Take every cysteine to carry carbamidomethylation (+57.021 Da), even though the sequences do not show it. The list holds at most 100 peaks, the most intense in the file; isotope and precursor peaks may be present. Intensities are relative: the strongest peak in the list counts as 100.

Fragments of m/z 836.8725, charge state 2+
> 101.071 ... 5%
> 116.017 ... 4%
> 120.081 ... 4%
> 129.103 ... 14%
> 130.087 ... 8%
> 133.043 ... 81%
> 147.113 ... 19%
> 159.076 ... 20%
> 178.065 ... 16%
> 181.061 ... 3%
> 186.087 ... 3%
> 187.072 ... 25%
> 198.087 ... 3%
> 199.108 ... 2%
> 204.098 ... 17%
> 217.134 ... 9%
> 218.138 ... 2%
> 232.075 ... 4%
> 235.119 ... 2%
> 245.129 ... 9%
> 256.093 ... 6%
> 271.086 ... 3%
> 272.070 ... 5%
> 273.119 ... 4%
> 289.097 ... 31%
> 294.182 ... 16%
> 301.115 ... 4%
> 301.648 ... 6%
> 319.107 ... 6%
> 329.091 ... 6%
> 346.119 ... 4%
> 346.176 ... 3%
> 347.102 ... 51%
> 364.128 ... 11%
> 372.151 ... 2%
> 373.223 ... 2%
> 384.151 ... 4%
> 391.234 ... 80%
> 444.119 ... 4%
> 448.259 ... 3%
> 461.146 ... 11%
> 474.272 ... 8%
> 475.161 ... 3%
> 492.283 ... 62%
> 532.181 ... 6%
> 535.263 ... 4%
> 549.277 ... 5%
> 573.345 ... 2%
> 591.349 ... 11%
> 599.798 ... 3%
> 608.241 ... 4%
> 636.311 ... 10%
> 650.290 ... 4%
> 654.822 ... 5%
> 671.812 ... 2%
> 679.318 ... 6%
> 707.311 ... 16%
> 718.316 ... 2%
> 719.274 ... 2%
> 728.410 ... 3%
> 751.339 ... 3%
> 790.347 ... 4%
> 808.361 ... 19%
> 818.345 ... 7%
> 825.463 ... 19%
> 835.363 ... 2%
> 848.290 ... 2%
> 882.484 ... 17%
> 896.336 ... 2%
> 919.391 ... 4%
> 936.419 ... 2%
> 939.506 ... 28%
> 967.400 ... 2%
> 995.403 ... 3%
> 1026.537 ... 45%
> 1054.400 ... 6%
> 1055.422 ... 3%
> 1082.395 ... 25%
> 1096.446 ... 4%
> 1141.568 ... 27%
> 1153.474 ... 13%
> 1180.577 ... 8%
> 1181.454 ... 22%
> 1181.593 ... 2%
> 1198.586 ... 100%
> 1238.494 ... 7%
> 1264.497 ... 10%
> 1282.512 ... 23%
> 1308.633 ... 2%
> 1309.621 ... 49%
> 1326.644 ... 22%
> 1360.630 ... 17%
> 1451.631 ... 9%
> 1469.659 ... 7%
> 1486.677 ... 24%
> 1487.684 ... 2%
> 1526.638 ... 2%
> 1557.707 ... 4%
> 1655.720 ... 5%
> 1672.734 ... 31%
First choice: DACQGDSGGPHVTPFK, 0.99
Calculated monoisotopic mass: 1671.7311 Da
Precursor mass error: -0.4 ppm
Protein's organism: Xenopus laevis
Measured neutral mass: 1671.730 Da
Order not fixed by the main ion series: none
Identified fragments:
- 1198.59: y12
- 133.04: imm. C(cam)
- 391.23: y3
- 492.28: y4
- 347.10: b3
- 1309.62: y13-NH3
- 1026.54: y10
- 1672.73: p
- 289.10: int(CQ)
- 939.51: y9
- 1141.57: y11
- 1082.40: b11
- 187.07: b2
- 1486.68: y14
- 1282.51: b13
- 1326.64: y13
- 159.08: a2
- 147.11: y1
- 825.46: y7
- 882.48: y8
- 294.18: y2
- 129.10: y1-H2O
- 461.15: int(CQGD)
- 591.35: y5
- 1264.50: b13-H2O
- 217.13: int(PF-CO)
- 245.13: int(PF)
- 130.09: y1-NH3
- 1180.58: y12-H2O
- 474.27: y4-H2O
- 1469.66: y14-NH3
- 329.09: b3-H2O
- 532.18: b5
- 1054.40: a11
- 319.11: a3
- 101.07: imm. Q
- 654.82: y13-H2O(2+)
- 1557.71: y15
- 301.12: int(QGD)
- 346.12: int(CQG)
- 232.08: int(AC)
- 120.08: imm. F
- 186.09: int(QG)
- 346.18: int(TPF)
- 475.16: b4
- 599.80: y12(2+)
- 728.41: y6
- 1487.68: y14 M+1
- 199.11: int(TP)
- 1308.63: y13-H2O
- 373.22: y3-H2O
- 218.14: int(PF-CO) M+1
- 235.12: int(PH)
- 848.29: b9
- 573.35: y5-H2O
- 1526.64: b15

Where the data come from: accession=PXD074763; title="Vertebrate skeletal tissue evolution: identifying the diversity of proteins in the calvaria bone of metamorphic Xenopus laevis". The sample was prepared from Xenopus laevis. The sample: material: calvaria bone (frontoparietal); time: stage NF60 (metamorphic tadpole). Peptides were generated by digestion with trypsin. Source instrument: Q Exactive HF-X. Multiply charged fragments may be listed at their singly charged m/z, since the data were charge-deconvoluted.